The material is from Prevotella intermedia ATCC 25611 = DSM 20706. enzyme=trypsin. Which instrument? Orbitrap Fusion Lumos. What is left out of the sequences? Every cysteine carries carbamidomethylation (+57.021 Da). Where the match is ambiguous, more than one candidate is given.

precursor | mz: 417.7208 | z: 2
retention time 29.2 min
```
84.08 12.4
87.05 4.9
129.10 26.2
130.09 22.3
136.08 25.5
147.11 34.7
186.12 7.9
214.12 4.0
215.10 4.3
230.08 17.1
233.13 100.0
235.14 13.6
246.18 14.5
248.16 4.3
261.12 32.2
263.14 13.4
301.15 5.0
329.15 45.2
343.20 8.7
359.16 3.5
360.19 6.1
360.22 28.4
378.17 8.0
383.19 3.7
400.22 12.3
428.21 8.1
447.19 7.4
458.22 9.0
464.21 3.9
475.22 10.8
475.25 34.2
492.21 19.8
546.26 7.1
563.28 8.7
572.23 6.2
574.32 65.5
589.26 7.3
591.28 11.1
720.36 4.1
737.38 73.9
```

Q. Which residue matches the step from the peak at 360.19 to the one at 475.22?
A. The separation is 115.03, consistent with aspartate (D) at residue mass 115.03.

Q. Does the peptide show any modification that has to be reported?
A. No, none to report.

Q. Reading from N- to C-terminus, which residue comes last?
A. That is lysine (K).

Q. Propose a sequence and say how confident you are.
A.
- PYVDNVK	0.99

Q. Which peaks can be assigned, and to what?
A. 84.08 = imm K-17, 87.05 = imm N, 129.10 = y1-18, 130.09 = y1-17, 136.08 = imm Y, 147.11 = y1, 186.12 = internal NV-28, 214.12 = internal NV, 215.10 = internal VD, 230.08 = internal DN, 233.13 = a2, 235.14 = internal YV-28, 246.18 = y2, 261.12 = b2, 263.14 = internal YV, 329.15 = internal VDN, 343.20 = y3-17, 360.19 = b3, 360.22 = y3, 378.17 = internal YVD, 428.21 = internal VDNV, 458.22 = y4-17, 475.22 = b4, 475.25 = y4, 492.21 = internal YVDN, 572.23 = b5-17, 574.32 = y5, 589.26 = b5, 720.36 = y6-17, 737.38 = y6

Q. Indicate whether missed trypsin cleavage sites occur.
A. Zero missed sites.

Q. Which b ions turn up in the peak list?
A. b2, b3, b4 and b5.